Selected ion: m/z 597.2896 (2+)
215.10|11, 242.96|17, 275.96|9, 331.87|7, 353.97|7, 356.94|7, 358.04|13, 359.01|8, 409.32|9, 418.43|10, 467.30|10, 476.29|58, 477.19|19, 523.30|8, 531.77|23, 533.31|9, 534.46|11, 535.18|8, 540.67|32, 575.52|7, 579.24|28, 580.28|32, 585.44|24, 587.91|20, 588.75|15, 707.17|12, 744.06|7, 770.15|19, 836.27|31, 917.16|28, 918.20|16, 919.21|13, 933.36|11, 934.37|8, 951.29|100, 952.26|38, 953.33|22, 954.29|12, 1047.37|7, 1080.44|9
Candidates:
1. LEDECSELKK: 99%
Precursor mass error: +0.1 ppm
Matched intensity: 51%
Cleavages seen: 5 of 9
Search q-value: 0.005
Measured neutral mass: 1192.565 Da
Fragment annotation:
707.17  y6
353.97  y6++
836.27  y7
951.29  y8
476.29  y8++
1080.44  y9
540.67  y9++
242.96  b2
358.04  b3
1047.37  b9
933.36  y8-H2O
531.77  y9-H2O++
215.10  a2
934.37  y8-H2O M+1
952.26  y8 M+1

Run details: The protease here was trypsin. Fragmentation used: CID. Fragments were measured at unit resolution, so match them within 0.5 m/z.